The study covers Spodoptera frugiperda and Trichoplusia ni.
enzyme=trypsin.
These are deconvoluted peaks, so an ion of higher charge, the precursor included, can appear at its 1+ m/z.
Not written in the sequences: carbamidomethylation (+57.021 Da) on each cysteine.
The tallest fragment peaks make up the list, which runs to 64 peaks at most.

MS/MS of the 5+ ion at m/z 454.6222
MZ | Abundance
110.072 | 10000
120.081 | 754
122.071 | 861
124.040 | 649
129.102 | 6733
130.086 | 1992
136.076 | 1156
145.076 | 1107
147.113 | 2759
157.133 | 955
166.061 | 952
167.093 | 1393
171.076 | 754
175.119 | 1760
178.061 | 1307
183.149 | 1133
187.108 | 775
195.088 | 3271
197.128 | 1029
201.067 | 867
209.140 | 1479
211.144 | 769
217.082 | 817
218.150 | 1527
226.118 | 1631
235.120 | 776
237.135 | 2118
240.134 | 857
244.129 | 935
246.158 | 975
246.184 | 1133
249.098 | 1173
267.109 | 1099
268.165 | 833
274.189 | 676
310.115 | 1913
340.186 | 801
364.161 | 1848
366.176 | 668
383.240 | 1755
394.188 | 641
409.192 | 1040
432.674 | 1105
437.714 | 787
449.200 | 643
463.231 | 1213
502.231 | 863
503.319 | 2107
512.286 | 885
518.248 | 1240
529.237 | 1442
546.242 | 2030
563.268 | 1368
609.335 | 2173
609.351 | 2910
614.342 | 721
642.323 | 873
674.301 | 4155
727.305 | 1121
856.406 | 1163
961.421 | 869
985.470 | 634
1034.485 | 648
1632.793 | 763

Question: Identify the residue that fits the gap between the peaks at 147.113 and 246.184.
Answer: Gap of 99.071 observed, consistent with residue mass 99.068 for valine (V).

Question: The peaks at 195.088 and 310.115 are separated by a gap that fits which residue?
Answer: The distance between the peaks is 115.027, which fits the residue mass of aspartate (D), 115.027.

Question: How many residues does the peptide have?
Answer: It has 20 residues.

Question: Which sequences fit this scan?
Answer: GHDVHQLSEAEKDDVPEHVK (prob. 0.95)

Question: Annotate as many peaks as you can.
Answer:
m/z 147.113: y1+
m/z 246.184: y2+
m/z 383.240: y3+
m/z 512.286: y4+
m/z 609.335: y5+
m/z 195.088: b2+
m/z 310.115: b3+
m/z 546.242: b5+
m/z 674.301: b6+
m/z 437.714: b8++
m/z 502.231: b9++
m/z 129.102: y1-H2O+
m/z 130.086: y1-NH3+
m/z 856.406: b8-H2O+
m/z 529.237: b10-NH3++
m/z 167.093: a2+
m/z 518.248: a5+
m/z 364.161: PEH internal
m/z 366.176: EHV internal
m/z 463.231: VPEH internal
m/z 110.072: Imm-H

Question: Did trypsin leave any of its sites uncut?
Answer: Missed cleavage count: 1; located after K12.

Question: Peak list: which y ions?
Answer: y1, y2, y3, y4 and y5.

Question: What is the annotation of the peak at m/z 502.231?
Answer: It is b9++ at m/z 502.231: the first 9 residues (GHDVHQLSE), charge 2+.

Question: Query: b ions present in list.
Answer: b2, b3, b5, b6, b8 and b9.